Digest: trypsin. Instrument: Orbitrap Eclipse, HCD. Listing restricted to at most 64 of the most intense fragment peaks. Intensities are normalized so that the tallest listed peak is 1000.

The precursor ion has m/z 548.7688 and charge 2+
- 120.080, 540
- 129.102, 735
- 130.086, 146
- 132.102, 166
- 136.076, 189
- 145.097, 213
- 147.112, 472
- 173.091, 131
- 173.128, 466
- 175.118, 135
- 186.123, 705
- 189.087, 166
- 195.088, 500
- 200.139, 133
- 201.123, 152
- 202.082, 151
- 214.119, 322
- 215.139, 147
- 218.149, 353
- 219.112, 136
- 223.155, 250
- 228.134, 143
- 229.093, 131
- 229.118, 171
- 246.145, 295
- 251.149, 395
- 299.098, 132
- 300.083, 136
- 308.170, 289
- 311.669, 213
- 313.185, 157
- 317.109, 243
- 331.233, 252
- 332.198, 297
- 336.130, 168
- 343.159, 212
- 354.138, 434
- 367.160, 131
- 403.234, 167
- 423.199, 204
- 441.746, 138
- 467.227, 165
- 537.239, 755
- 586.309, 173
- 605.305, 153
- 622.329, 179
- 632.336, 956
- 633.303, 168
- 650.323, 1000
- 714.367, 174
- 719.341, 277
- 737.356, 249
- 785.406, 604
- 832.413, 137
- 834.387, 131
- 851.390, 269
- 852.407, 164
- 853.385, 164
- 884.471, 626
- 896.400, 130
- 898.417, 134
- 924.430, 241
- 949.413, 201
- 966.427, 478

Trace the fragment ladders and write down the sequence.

The precursor appears at m/z 548.7688 with charge 2+; its neutral mass is 1095.523 Da.

b series, N-terminal end first, starting from the mass of a proton (1.007):
b2 195.088: +194.081 = a gap consistent with G + H
b3 308.170: +113.082 = L/I
b4 423.199: +115.029 = D
b5 537.239: +114.040 = N
b6 650.323: +113.084 = L/I
b7 737.356: +87.033 = S
b8 851.390: +114.034 = N
Last b ion to whole peptide (MH+, less water): 227.13 = a gap consistent with A + R, or L/I + N, or Q + V

What the steps support is <gap 194.081>LDNLSN<gap 227.13>; they leave the rest open. Each L may be isoleucine.

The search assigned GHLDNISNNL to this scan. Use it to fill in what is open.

194.081: GH, 194.080 by calculation
227.13: NL, 227.127 by calculation
The whole peptide comes to 1095.531 Da, against 1095.523 measured.

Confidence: confident, 99%
Matched peaks: y1 132.102, b2 195.088, y2-H2O 228.134, y2-NH3 229.118, y2 246.145, b3 308.170, y3-NH3 343.159, b4 423.199, b5 537.239, a6 622.329, b6-NH3 633.303, b6 650.323, b7-H2O 719.341, b7 737.356, b8 851.390